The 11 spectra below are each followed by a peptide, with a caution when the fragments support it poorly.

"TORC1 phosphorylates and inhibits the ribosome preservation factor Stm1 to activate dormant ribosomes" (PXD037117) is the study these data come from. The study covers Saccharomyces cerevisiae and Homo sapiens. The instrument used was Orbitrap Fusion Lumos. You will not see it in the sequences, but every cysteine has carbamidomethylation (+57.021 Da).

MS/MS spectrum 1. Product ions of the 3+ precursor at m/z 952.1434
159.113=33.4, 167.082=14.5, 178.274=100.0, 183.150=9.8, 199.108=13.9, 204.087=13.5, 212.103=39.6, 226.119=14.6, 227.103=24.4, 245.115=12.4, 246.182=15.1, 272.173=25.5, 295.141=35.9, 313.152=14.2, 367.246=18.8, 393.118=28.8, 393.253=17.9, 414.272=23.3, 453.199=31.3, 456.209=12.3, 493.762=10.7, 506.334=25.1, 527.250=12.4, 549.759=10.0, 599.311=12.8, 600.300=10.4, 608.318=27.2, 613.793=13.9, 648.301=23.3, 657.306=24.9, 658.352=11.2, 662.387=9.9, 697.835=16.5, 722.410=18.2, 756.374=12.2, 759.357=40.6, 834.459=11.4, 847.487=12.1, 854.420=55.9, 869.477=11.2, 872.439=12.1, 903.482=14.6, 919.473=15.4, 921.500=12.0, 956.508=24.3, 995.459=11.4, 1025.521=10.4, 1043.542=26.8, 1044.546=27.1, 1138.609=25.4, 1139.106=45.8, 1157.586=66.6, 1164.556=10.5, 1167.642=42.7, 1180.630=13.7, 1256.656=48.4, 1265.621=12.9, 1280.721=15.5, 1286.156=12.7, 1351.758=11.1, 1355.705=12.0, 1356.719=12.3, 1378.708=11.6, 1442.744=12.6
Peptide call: S[Phospho]VPNTPLRPNQQSVVNSSFSELFVK (50%) / SVPNT[Phospho]PLRPNQQSVVNSSFSELFVK (45%)
The site of the modification is ambiguous.
Precursor neutral mass: 2853.408 Da
Identified fragments, assuming the first: 246.182 (y2); 295.141 (internal-PNT-H2O); 313.152 (internal-PNT); 367.246 (internal-PLR); 393.253 (y3); 506.334 (y4); 697.835 (b12-H2O(2+)); 722.410 (y6); 847.487 (b8-H3PO4); 869.477 (y7); 956.508 (y8); 1043.542 (y9); 1044.546 (y9+i); 1138.609 (y20(2+)); 1139.106 (y20(2+)+i); 1157.586 (y10); 1256.656 (y11); 1286.156 (y23-NH3(2+)); 1442.744 (y13)

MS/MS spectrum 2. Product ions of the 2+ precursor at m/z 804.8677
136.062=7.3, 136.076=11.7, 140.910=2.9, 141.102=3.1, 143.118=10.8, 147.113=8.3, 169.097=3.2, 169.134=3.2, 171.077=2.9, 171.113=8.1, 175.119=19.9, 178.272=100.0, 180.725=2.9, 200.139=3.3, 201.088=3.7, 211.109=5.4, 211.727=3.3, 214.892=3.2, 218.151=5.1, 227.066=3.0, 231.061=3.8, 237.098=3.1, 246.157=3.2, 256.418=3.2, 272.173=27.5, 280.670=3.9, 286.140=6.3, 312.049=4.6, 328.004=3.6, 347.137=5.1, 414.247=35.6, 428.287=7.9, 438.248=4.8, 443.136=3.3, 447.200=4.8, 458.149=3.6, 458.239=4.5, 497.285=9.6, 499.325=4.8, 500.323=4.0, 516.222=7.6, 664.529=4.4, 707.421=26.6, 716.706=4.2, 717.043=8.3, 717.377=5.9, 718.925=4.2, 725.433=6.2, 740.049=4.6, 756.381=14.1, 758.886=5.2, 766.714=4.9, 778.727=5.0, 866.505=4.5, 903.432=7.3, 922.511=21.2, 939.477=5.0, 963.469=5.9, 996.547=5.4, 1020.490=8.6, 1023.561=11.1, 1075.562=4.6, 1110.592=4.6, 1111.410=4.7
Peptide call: GLDDSTGGTPLT[Phospho]PAAR (70%) / GLDDSTGGT[Phospho]PLTPAAR (30%)
The site of the modification is ambiguous.
Precursor neutral mass: 1607.721 Da
Identified fragments, assuming the first: 143.118 (a2); 171.113 (b2); 175.119 (y1); 246.157 (y2); 286.140 (b3); 414.247 (y4); 497.285 (y5-H3PO4); 707.421 (y7-H3PO4); 922.511 (y10-H3PO4); 963.469 (y9); 1020.490 (y10); 1023.561 (y11-H3PO4); 1110.592 (y12-H3PO4)

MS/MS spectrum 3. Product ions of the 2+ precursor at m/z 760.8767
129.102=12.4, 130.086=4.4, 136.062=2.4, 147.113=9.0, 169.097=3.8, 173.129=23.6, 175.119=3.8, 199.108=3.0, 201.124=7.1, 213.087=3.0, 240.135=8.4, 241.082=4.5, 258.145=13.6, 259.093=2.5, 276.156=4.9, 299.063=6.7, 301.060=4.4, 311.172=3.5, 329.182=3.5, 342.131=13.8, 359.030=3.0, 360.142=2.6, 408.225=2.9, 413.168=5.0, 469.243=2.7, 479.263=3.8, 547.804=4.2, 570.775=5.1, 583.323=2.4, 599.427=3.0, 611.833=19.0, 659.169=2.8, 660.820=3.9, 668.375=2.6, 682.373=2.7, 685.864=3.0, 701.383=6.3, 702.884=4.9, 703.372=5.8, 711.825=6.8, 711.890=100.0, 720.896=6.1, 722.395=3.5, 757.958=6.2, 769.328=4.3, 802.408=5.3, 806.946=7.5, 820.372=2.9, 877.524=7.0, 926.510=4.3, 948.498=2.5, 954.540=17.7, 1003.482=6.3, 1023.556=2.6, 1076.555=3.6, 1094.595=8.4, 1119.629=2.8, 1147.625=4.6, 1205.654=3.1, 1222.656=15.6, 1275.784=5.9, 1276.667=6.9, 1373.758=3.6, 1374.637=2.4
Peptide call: SIGAAS[Phospho]PRPQSLEK (99%)
Explained intensity: 64% | Backbone bonds with an ion: 7 of 13 | Precursor neutral mass: 1519.739 Da
Identified fragments: 129.102 (y1-H2O); 130.086 (y1-NH3); 147.113 (y1); 173.129 (a2); 201.124 (b2); 240.135 (b3-H2O); 258.145 (b3); 276.156 (y2); 311.172 (b4-H2O); 329.182 (b4); 469.243 (b6-H3PO4); 547.804 (y10-H3PO4(2+)); 583.323 (y11-H3PO4(2+)); 611.833 (y12-H3PO4(2+)); 660.820 (y12(2+)); 668.375 (y13-H3PO4(2+)); 701.383 (y6); 711.890 (p-H3PO4(2+)); 722.395 (b8-H3PO4); 820.372 (b8); 954.540 (y8); 1023.556 (y9-H3PO4); 1094.595 (y10-H3PO4); 1147.625 (b12-H3PO4); 1222.656 (y12-H3PO4); 1276.667 (b13-H3PO4); 1374.637 (b13)

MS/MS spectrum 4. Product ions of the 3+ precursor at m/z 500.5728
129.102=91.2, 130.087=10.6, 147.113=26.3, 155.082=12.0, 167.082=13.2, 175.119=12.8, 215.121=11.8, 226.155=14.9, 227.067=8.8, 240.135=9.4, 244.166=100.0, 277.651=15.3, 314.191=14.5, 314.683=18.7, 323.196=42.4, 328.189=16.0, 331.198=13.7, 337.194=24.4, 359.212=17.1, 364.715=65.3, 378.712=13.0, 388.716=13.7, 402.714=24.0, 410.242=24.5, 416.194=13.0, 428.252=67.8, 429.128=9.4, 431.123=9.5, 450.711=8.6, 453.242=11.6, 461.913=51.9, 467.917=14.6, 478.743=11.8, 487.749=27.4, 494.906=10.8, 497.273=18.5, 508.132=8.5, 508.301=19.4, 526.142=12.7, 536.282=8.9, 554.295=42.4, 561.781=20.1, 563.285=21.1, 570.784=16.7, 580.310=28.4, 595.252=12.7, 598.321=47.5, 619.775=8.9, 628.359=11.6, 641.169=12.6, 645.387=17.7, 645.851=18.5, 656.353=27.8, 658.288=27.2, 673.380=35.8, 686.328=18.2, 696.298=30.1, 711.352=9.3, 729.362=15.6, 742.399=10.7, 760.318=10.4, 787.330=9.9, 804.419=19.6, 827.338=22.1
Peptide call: KRGPSFMTS[Phospho]PSPK (98%)
Explained intensity: 53% | Backbone bonds with an ion: 7 of 12 | Precursor neutral mass: 1498.697 Da
Identified fragments: 129.102 (y1-H2O); 130.087 (y1-NH3); 147.113 (y1); 155.082 (internal-GP); 226.155 (y2-H2O); 244.166 (y2); 328.189 (b6-H2O(2+)); 331.198 (y3); 337.194 (b6(2+)); 402.714 (b7(2+)); 410.242 (y4-H2O); 428.252 (y4); 453.242 (b8(2+)); 467.917 (p-H3PO4(3+)); 487.749 (b9-H3PO4(2+)); 497.273 (y5-H3PO4); 508.301 (b5-H2O); 595.252 (y5); 598.321 (y6-H3PO4); 619.775 (b11-H2O(2+)); 645.387 (a6); 656.353 (b6-NH3); 673.380 (b6); 696.298 (y6); 729.362 (y7-H3PO4); 804.419 (b7); 827.338 (y7)

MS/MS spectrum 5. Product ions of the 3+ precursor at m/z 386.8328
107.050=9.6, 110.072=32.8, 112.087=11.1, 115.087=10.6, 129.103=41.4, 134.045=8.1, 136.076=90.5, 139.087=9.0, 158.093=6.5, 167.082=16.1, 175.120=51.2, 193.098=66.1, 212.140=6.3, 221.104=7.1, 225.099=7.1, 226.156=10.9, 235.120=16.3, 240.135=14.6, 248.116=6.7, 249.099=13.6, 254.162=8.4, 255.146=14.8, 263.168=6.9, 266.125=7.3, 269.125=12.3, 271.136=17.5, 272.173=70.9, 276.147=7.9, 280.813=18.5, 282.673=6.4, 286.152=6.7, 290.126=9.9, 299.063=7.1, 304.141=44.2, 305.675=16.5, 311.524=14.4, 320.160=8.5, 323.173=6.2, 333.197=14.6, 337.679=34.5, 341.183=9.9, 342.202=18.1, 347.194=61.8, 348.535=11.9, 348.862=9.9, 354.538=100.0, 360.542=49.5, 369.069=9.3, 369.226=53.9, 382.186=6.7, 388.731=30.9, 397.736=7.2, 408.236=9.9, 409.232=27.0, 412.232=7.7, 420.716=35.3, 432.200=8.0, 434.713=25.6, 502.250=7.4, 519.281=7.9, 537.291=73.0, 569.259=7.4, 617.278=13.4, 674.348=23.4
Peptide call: GYS[Phospho]PHQHPR (99%)
Explained intensity: 41% | Backbone bonds with an ion: 5 of 8 | Precursor neutral mass: 1157.477 Da
Identified fragments: 110.072 (H immonium); 112.087 (R-NH3 immonium); 136.076 (Y immonium); 158.093 (y1-NH3); 175.120 (y1); 193.098 (a2); 254.162 (y2-H2O); 255.146 (y2-NH3); 272.173 (y2); 337.679 (y5(2+)); 409.232 (y3); 420.716 (y7-H3PO4(2+)); 502.250 (y8-H3PO4(2+)); 519.281 (y4-H2O); 537.291 (y4); 674.348 (y5)

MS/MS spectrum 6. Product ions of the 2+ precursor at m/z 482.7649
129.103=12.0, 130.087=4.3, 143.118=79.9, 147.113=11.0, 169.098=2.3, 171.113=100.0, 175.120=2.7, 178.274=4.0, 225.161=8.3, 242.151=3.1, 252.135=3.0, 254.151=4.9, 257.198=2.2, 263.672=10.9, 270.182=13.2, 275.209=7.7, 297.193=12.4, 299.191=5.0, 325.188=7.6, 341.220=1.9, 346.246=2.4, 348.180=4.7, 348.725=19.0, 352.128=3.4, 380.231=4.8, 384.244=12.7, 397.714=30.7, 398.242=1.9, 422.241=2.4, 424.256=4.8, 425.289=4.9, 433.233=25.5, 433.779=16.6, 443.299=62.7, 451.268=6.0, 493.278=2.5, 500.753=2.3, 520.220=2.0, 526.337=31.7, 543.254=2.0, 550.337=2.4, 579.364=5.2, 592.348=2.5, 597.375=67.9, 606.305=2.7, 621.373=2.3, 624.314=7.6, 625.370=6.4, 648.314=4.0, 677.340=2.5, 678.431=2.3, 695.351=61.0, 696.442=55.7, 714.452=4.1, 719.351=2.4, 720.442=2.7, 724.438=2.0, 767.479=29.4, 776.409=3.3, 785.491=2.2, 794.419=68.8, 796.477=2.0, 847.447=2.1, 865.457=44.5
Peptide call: VAVAT[Phospho]PAKK (99%)
Explained intensity: 90% | Backbone bonds with an ion: 8 of 8 | Precursor neutral mass: 963.515 Da
Identified fragments: 129.103 (y1-H2O); 130.087 (y1-NH3); 143.118 (a2); 147.113 (y1); 169.098 (internal-PA); 171.113 (b2); 242.151 (internal-AVA); 257.198 (y2-H2O); 263.672 (y5-H3PO4(2+)); 270.182 (b3); 275.209 (y2); 297.193 (internal-PAK); 299.191 (y6-H3PO4(2+)); 341.220 (b4); 346.246 (y3); 348.180 (y6(2+)); 348.725 (y7-H3PO4(2+)); 352.128 (internal-VAT[Phospho]); 384.244 (y8-H3PO4(2+)); 397.714 (y7(2+)); 424.256 (b5-H3PO4); 425.289 (y4-H2O); 433.233 (y8(2+)); 433.779 (p-H3PO4(2+)); 443.299 (y4); 526.337 (y5-H3PO4); 592.348 (b7-H3PO4); 597.375 (y6-H3PO4); 606.305 (y5-H2O); 624.314 (y5); 677.340 (y6-H2O); 695.351 (y6); 696.442 (y7-H3PO4); 720.442 (b8-H3PO4); 767.479 (y8-H3PO4); 776.409 (y7-H2O); 794.419 (y7); 847.447 (y8-H2O); 865.457 (y8)

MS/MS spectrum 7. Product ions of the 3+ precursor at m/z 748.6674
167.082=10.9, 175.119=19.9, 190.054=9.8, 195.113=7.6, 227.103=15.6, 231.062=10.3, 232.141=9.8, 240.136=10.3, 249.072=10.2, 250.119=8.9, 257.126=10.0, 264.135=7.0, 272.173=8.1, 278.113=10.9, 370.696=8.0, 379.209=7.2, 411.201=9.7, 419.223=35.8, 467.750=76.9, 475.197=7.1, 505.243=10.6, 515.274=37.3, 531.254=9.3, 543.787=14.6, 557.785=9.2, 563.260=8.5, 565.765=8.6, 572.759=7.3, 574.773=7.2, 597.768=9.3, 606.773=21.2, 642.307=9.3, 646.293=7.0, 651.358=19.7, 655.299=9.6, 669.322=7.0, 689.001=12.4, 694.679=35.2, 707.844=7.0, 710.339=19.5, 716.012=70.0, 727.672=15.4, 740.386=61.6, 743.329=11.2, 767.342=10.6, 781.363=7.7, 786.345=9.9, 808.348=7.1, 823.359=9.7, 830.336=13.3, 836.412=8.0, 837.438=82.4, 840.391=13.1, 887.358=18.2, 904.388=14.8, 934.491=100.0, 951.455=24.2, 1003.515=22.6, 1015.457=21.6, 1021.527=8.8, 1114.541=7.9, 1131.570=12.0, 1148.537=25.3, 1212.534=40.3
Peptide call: [Acetyl]-M[Oxidation]ERPEEGKQS[Phospho]PPPQPWGR (99%)
Explained intensity: 66% | Backbone bonds with an ion: 11 of 17 | Precursor neutral mass: 2242.980 Da
Identified fragments: 175.119 (y1); 190.054 (b1); 195.113 (internal-PP); 227.103 (internal-PE); 232.141 (y2); 278.113 (b4-NH3(2+)); 370.696 (y6(2+)); 411.201 (b3-CH4SO); 419.223 (y7(2+)); 467.750 (y8(2+)); 475.197 (b3); 515.274 (y4); 563.260 (b9-H2O(2+)); 606.773 (b10-H3PO4(2+)); 655.299 (b11-H3PO4(2+)); 669.322 (internal-PEEGKQ); 716.012 (p-H3PO4(3+)); 740.386 (y6); 823.359 (b7-CH4SO); 830.336 (b6); 836.412 (y15-H3PO4(2+)); 837.438 (y7); 887.358 (b7); 934.491 (y8); 951.455 (b8-CH4SO); 1003.515 (y9-H3PO4); 1015.457 (b8); 1131.570 (y10-H3PO4); 1212.534 (b10-H3PO4)

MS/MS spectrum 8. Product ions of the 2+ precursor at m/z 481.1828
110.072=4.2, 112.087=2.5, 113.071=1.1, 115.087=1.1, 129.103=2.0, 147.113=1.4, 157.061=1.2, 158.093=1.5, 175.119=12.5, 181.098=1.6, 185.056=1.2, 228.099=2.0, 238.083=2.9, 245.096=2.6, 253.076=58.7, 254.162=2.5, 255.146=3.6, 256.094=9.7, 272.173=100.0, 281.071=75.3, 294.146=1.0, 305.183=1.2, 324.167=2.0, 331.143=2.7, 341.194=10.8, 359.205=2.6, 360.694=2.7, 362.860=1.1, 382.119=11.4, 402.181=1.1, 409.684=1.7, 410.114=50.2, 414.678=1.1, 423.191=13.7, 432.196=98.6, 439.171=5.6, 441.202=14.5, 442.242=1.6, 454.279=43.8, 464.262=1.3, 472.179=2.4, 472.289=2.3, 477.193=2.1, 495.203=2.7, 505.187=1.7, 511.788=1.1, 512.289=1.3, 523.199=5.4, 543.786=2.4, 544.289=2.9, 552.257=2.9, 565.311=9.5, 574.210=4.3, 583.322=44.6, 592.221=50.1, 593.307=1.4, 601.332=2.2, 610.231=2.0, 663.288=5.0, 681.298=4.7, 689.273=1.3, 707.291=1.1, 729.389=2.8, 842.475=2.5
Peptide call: QT[Phospho]GYCPR (95%)
Explained intensity: 38% | Backbone bonds with an ion: 3 of 6 | Precursor neutral mass: 960.351 Da
Identified fragments: 112.087 (R-NH3 immonium); 158.093 (y1-NH3); 175.119 (y1); 254.162 (y2-H2O); 255.146 (y2-NH3); 272.173 (y2); 432.196 (y3); 472.179 (p-H2O(2+)); 592.221 (b5-H3PO4); 689.273 (b6-H3PO4)

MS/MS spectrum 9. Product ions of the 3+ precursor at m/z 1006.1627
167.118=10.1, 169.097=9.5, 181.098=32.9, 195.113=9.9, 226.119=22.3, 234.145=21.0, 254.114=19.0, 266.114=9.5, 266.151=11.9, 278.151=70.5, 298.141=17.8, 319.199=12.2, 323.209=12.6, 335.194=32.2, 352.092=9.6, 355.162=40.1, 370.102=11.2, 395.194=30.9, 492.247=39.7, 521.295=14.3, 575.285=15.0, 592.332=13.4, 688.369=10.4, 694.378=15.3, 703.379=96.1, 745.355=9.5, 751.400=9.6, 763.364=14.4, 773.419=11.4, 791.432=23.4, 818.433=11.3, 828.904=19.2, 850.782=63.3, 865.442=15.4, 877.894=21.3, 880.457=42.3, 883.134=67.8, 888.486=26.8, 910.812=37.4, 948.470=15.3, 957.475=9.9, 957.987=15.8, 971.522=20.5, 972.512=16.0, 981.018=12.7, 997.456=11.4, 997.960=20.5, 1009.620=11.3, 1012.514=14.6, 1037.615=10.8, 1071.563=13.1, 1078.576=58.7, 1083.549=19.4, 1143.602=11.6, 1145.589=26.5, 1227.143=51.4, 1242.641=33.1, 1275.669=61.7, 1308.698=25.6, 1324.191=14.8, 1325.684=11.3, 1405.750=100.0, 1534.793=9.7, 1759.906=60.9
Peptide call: S[Phospho]TTPPPAEPVSLPQEPPKAFSWASVTSK (60%) / STT[Phospho]PPPAEPVSLPQEPPKAFSWASVTSK (25%) / ST[Phospho]TPPPAEPVSLPQEPPKAFSWASVTSK (10%)
The site of the modification is ambiguous.
Precursor neutral mass: 3015.466 Da
Identified fragments, assuming the first: 167.118 (internal-PP-CO); 169.097 (internal-PA); 195.113 (internal-PP); 226.119 (internal-PQ); 234.145 (y2); 266.151 (internal-PPA); 298.141 (internal-PAE); 323.209 (internal-PPK); 335.194 (y3); 352.092 (b3-H2O); 355.162 (internal-PQE); 370.102 (b3); 395.194 (internal-PPAE); 492.247 (internal-PPPAE); 521.295 (y5); 592.332 (y6); 694.378 (y13-H2O(2+)); 703.379 (y13(2+)); 763.364 (b8-H3PO4); 865.442 (y8); 880.457 (y16(2+)); 883.134 (y25(3+)); 1012.514 (y9); 1078.576 (y20(2+)); 1083.549 (y10); 1227.143 (y23(2+)); 1275.669 (y24(2+)); 1308.698 (y12); 1324.191 (y25(2+)); 1405.750 (y13); 1534.793 (y14); 1759.906 (y16)

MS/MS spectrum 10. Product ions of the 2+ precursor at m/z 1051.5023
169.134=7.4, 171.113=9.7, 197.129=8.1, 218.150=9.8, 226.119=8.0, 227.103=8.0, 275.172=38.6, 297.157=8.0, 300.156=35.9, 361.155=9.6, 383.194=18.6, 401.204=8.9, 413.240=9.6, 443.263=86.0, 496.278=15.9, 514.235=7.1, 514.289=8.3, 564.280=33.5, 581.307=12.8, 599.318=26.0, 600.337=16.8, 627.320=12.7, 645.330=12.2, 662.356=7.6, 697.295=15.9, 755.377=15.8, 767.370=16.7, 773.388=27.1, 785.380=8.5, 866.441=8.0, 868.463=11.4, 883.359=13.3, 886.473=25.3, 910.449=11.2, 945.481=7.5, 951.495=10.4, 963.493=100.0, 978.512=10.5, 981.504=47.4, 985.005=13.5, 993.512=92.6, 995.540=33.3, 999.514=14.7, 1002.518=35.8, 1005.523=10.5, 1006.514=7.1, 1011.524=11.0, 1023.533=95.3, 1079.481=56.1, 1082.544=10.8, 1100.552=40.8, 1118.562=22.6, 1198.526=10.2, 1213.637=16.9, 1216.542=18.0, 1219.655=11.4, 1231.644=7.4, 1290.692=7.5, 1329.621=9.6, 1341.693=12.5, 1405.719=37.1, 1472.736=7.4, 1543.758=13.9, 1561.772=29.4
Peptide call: LGELTMQLHPVADSS[Phospho]PAGAK (90%) / LGELTMQLHPVADS[Phospho]SPAGAK (5%)
The site of the modification is ambiguous.
Explained intensity: 65% | Backbone bonds with an ion: 14 of 19 | Precursor neutral mass: 2100.990 Da
Identified fragments, assuming the first: 169.134 (internal-PV-CO); 171.113 (b2); 197.129 (internal-PV); 218.150 (y2); 226.119 (internal-PAG); 275.172 (y3); 297.157 (internal-PAGA); 300.156 (b3); 361.155 (internal-TMQ); 383.194 (internal-PVAD); 401.204 (internal-GELT); 413.240 (b4); 443.263 (y5); 496.278 (b5-H2O); 514.289 (b5); 599.318 (y7-H3PO4); 627.320 (b6-H2O); 645.330 (b6); 697.295 (y7); 755.377 (b7-H2O); 773.388 (b7); 785.380 (y9-H3PO4); 868.463 (b8-H2O); 883.359 (y9); 886.473 (b8); 981.504 (y11-H3PO4); 995.540 (a9); 1002.518 (p-H3PO4(2+)); 1005.523 (b9-H2O); 1006.514 (b9-NH3); 1023.533 (b9); 1079.481 (y11); 1118.562 (y12-H3PO4); 1198.526 (y12-H2O); 1216.542 (y12); 1219.655 (b11); 1231.644 (y13-H3PO4); 1290.692 (b12); 1329.621 (y13); 1405.719 (b13); 1561.772 (b15-H3PO4)

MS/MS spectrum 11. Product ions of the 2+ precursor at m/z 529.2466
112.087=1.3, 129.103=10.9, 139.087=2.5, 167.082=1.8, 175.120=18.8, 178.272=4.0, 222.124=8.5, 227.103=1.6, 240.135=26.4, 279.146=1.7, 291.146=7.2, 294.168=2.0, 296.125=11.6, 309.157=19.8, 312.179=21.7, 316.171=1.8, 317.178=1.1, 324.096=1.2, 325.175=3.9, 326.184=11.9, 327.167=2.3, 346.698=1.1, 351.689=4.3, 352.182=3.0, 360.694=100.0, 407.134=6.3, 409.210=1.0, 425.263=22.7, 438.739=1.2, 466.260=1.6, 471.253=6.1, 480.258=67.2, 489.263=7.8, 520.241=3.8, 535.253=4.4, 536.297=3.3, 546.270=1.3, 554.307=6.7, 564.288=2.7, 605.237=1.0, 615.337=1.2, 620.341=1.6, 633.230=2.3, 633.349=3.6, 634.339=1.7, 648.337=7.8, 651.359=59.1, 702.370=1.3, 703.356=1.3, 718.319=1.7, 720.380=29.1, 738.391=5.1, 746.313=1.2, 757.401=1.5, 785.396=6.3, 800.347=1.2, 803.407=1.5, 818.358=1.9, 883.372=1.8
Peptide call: none found
Precursor neutral mass: 1056.479 Da